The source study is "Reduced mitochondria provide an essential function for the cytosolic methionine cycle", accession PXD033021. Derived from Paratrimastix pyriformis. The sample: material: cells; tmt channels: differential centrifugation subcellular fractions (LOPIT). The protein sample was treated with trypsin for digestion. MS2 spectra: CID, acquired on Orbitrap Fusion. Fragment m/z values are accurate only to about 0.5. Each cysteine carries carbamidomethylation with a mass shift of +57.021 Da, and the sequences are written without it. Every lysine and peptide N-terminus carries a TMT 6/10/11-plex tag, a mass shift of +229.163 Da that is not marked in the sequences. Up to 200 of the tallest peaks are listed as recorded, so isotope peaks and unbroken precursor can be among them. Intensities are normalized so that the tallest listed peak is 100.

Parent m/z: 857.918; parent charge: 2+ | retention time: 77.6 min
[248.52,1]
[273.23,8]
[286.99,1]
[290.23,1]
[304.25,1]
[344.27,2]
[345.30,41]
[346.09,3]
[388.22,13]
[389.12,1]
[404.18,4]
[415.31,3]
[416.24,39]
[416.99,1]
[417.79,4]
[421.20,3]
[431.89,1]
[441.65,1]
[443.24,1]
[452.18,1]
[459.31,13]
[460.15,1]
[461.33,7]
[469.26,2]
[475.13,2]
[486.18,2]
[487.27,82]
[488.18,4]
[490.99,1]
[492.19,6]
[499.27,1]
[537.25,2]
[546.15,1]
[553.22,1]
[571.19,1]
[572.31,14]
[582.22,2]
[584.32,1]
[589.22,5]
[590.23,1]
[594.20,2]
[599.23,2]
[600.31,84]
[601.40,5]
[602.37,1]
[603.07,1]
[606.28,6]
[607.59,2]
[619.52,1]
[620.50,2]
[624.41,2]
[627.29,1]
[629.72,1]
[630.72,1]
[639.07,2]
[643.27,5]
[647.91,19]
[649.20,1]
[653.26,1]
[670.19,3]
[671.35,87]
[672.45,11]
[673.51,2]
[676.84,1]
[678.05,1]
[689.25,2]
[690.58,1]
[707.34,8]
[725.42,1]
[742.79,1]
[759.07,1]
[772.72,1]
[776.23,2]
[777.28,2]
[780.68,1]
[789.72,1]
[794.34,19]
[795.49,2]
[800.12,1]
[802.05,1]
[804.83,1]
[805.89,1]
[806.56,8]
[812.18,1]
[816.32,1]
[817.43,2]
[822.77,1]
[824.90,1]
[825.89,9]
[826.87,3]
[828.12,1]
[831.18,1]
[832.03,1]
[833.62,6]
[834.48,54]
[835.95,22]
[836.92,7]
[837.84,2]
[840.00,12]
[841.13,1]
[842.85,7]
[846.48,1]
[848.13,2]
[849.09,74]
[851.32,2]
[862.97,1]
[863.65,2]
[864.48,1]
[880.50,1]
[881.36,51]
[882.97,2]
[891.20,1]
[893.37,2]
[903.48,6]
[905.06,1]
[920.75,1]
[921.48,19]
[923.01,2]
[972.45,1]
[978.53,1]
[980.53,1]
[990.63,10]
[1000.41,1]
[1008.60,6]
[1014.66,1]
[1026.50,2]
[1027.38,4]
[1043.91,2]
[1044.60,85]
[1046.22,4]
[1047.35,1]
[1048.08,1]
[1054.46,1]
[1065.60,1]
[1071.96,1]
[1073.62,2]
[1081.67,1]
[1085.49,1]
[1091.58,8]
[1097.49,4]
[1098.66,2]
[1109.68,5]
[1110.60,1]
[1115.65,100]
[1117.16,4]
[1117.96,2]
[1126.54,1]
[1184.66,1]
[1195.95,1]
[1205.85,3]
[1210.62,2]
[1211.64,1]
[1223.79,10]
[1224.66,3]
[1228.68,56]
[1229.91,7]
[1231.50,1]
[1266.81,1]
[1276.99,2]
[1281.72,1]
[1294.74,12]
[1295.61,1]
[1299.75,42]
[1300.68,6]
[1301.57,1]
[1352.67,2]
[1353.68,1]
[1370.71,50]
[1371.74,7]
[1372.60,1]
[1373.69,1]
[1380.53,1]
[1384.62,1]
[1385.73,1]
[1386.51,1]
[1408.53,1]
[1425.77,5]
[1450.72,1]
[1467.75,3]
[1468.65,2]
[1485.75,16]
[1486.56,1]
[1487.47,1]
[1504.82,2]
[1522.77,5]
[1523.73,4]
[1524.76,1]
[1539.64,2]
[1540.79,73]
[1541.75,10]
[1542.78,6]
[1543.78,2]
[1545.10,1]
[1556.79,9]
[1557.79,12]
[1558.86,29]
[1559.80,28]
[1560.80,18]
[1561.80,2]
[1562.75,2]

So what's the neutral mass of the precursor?
In daltons, 1713.821, from (m/z − 1.00728) × 2.

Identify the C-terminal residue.
R = arginine.

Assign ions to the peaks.
421.20 is y3+, 492.19 is y4+, 606.28 is y5+, 707.34 is y6+, 794.34 is y7+, 881.36 is y8+, 1044.60 is y9+, 1115.65 is y10+, 1228.68 is y11+, 1299.75 is y12+, 1370.71 is y13+, 345.30 is b1+, 416.24 is b2+, 487.27 is b3+, 600.31 is b4+, 671.35 is b5+, 834.48 is b6+, 921.48 is b7+, 1008.60 is b8+, 1109.68 is b9+, 1223.79 is b10+, 1294.74 is b11+, 1425.77 is b12+, 1540.79 is b13+, 273.23 is y2-NH3+, 404.18 is y3-NH3+, 475.13 is y4-NH3+, 589.22 is y5-NH3+, 1026.50 is y9-H2O+, 1027.38 is y9-NH3+, 1097.49 is y10-H2O+, 1210.62 is y11-H2O+, 1352.67 is y13-H2O+, 903.48 is b7-H2O+, 990.63 is b8-H2O+, 1091.58 is b9-H2O+, 1522.77 is b13-H2O+, 388.22 is a2+, 459.31 is a3+, 572.31 is a4+, 806.56 is a6+, 849.09 is precursor-H2O++, 488.18 is b3+ 13C, 590.23 is y5-NH3+ 13C, 601.40 is b4+ 13C, 672.45 is b5+ 13C, 795.49 is y7+ 13C, 1098.66 is y10-H2O+ 13C, 1110.60 is b9+ 13C, 1211.64 is y11-H2O+ 13C, 1224.66 is b10+ 13C, 1295.61 is b11+ 13C, 1300.68 is y12+ 13C, 1371.74 is y13+ 13C, 1541.75 is b13+ 13C

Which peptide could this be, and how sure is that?
DAALAYSSTNAMDR (0.99)